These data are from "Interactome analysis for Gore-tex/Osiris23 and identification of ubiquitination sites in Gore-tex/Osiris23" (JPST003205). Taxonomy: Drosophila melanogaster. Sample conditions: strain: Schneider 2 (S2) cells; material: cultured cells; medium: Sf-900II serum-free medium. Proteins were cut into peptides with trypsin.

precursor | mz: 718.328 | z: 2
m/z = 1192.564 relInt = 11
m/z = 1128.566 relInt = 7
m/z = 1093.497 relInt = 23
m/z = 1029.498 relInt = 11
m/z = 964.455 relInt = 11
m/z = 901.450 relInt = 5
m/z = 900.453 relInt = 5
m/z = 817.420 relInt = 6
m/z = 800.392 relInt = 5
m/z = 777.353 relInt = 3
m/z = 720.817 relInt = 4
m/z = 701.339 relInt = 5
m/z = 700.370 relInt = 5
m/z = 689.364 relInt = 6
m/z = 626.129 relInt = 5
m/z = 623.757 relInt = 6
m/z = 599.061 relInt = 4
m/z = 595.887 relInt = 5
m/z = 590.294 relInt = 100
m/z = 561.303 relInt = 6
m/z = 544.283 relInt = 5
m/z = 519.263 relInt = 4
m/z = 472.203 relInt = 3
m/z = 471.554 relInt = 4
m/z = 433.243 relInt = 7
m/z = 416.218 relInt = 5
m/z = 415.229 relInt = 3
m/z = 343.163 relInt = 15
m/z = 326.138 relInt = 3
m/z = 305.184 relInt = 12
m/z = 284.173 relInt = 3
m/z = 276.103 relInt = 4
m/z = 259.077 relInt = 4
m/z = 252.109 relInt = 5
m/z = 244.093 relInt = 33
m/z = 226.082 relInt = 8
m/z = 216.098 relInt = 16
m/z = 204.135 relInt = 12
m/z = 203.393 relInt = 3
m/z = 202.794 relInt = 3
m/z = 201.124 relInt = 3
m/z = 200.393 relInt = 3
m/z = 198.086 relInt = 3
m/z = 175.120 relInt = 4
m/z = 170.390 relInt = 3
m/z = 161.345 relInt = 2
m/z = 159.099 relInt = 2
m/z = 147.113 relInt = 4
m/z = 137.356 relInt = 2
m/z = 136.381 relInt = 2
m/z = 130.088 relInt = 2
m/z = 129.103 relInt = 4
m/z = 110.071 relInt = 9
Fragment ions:
  129.103 y1-H2O
  130.088 y1-NH3
  147.113 y1
  204.135 y2
  216.098 a2
  226.082 b2-H2O
  244.093 b2
  276.103 M[Oxidation]Q internal
  305.184 y3
  326.138 b3-NH3
  343.163 b3
  415.229 y4-H2O
  416.218 y4-NH3
  433.243 y4
  472.203 b4
  561.303 y5
  689.364 y6
  800.392 y7-NH3
  817.420 y7
  900.453 y8-CH4SO
  901.450 y8-CH4SO isotope
  964.455 y8
  1029.498 y9-CH4SO
  1093.497 y9
  1128.566 y10-CH4SO
  1192.564 y10
Suggested sequence: NEVEM[Oxidation]QQQQTGK
Posterior probability: 0.99
Not ruled out: none close
Chemical formula: C56H94N18O24S; Theoretical neutral mass: 1434.6409 Da; Bonds covered: 10 of 11; Protein match: Anillin (scra, Q9V4P1); Residues: 634-645; Neutral mass: 1434.641 Da